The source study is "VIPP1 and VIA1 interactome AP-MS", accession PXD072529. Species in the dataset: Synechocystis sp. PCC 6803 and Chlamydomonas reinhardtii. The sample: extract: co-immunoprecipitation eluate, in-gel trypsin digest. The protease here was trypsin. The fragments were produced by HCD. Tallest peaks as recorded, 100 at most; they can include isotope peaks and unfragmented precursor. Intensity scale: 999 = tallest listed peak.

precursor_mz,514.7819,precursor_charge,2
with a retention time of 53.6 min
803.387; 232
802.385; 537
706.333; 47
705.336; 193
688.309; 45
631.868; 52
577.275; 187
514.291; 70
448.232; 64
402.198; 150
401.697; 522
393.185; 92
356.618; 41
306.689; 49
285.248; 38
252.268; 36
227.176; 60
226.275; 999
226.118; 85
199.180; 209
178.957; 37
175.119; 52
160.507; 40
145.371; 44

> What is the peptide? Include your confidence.
LIPQELC[Carbamidomethyl]R, 0.99

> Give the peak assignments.
175.119: y1
199.180: a2
226.118: internal-PQ
227.176: b2
393.185: y6-NH3(2+)
401.697: y6(2+)
402.198: y6(2+) iso1
448.232: y3
577.275: y4
688.309: y5-NH3
705.336: y5
802.385: y6
803.387: y6 iso1

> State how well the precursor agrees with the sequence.
The computed m/z is 514.7815; the error is therefore +0.8 ppm.

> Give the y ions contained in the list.
y1, y3, y4, y5 and y6.

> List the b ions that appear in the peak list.
b2.